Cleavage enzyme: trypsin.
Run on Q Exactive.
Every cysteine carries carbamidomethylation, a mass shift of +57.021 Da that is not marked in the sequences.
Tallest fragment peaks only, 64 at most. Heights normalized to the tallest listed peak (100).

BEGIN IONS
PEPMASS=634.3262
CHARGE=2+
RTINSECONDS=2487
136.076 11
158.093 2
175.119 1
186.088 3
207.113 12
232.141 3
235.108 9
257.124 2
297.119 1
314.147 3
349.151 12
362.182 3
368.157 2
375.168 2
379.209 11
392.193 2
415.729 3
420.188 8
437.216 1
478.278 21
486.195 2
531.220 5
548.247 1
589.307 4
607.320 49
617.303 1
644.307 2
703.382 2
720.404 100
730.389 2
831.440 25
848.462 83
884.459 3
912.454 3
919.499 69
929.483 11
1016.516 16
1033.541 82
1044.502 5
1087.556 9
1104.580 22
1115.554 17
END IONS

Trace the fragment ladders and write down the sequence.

The precursor at m/z 634.3262, charge 2+, has a neutral mass of 1266.638 Da.

y-ion ladder, read starting at the C-terminus, from H2O plus a proton (19.018):
y1 175.119: +156.101 = R
y2 232.141: +57.022 = G
y3 379.209: +147.068 = F
y4 478.278: +99.069 = V
y5 607.320: +129.042 = E
y6 720.404: +113.084 = L/I
y7 848.462: +128.058 = Q
y8 919.499: +71.037 = A
y9 1033.541: +114.042 = N
y10 1104.580: +71.039 = A
Step from the last y ion to MH+: 163.07 = Y

The b series is read from the N-terminus and starts from a proton (1.007):
b2 235.108: +234.101 = a gap that may be A + Y, or F + S, or H + P (this step gives no order)
b3 349.151: +114.043 = N
b4 420.188: +71.037 = A
b5 548.247: +128.059 = Q

The peptide that matches is YANAQLEVFGR, with a calculated mass of 1266.636 Da. The ladders do not distinguish L from I.

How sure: 99%
What each peak is: 136.076 -> immonium Y; 158.093 -> y1-17; 175.119 -> y1; 186.088 -> AN internal; 207.113 -> a2; 232.141 -> y2; 235.108 -> b2; 257.124 -> ANA internal; 314.147 -> NAQ internal; 349.151 -> b3; 362.182 -> y3-17; 379.209 -> y3; 392.193 -> a4; 415.729 -> y7-18^2; 420.188 -> b4; 478.278 -> y4; 531.220 -> b5-17; 548.247 -> b5; 589.307 -> y5-18; 607.320 -> y5; 644.307 -> b6-17; 703.382 -> y6-17; 720.404 -> y6; 831.440 -> y7-17; 848.462 -> y7; 919.499 -> y8; 1016.516 -> y9-17; 1033.541 -> y9; 1087.556 -> y10-17; 1104.580 -> y10